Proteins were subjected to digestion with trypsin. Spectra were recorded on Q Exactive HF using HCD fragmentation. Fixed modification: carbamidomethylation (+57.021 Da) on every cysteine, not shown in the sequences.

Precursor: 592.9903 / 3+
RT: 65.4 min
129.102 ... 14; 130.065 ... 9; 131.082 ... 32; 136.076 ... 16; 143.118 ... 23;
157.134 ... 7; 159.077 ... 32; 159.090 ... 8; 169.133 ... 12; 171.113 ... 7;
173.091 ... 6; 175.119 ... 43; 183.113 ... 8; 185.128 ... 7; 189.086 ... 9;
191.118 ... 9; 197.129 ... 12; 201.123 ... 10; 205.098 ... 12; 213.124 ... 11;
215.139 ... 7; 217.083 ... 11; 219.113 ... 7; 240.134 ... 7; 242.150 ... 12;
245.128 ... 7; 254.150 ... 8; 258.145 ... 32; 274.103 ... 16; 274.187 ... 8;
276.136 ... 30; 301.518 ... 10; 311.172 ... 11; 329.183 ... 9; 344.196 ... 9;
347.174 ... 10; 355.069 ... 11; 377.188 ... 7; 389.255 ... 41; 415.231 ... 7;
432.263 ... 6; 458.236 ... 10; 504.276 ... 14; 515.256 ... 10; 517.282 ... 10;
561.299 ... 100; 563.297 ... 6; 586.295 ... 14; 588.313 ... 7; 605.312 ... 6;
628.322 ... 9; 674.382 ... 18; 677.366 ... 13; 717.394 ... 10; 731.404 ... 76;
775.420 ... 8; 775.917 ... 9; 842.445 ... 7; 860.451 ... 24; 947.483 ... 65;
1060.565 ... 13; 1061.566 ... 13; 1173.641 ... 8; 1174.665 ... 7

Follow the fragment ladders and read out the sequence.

Precursor m/z 592.9903 at 3+ works out to 1775.949 Da neutral mass.

From a start of water plus a proton (19.018), the y ions read from the C-terminal end:
y1 175.119: +156.101 = R
y3 389.255: +214.136 = a gap, perhaps L/I + T
y4 504.276: +115.021 = D
y5 561.299: +57.023 = G
y6 674.382: +113.083 = L/I
y7 731.404: +57.022 = G
y8 860.451: +129.047 = E
y9 947.483: +87.032 = S
y10 1060.565: +113.082 = L/I
y11 1173.641: +113.076 = L/I
Final y -> MH+: 603.32 = an unread stretch

b series, reading in from the N-terminus, initial value a proton (1.007):
b2 159.077: +158.070 = a gap, perhaps A + S, or G + T
b3 258.145: +99.068 = V
b4 329.183: +71.038 = A
b 717.394: +388.211 = an unread stretch

Across the two ladders, b 329.183 to the complement of y 1173.641: 275.14 = a gap, perhaps F + Q, or K + M(+15.99)

What the steps support is [gap 158.070]VA[gap 275.14]LLSEGLGD[gap 214.136]R; they leave the rest open. Any L could be I.

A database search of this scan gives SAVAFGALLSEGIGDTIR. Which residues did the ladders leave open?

158.070 Da is SA, whose residues add up to 158.069.
275.14 Da is FGA, whose residues add up to 275.127.
214.136 Da is TI, whose residues add up to 214.132.
The peptide's calculated mass is 1775.942 Da.

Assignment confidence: high
Peak assignments:
ion	m/z
y5	561.30
y7	731.40
y9	947.48
y1	175.12
y3	389.26
a2	131.08
b2	159.08
b3	258.15
internal AFG	276.14
y8	860.45
internal AV-28	143.12
y6	674.38
internal SEG	274.10
y4	504.28
b7-18	586.30
y10 13C	1061.57
y10	1060.57
internal FG	205.10
internal AVA	242.15
internal TI-18	197.13
internal SE	217.08
b4-18	311.17
b6-18	515.26
internal LS	201.12
b5-18	458.24
b8	717.39
internal AFGA	347.17
internal AF-28	191.12
b4	329.18
internal SE-28	189.09
y11	1173.64
internal LS-18	183.11
internal AF	219.11
internal AL	185.13
internal AV	171.11
y8-18	842.45
internal TI	215.14
b3-18	240.13
internal AL-28	157.13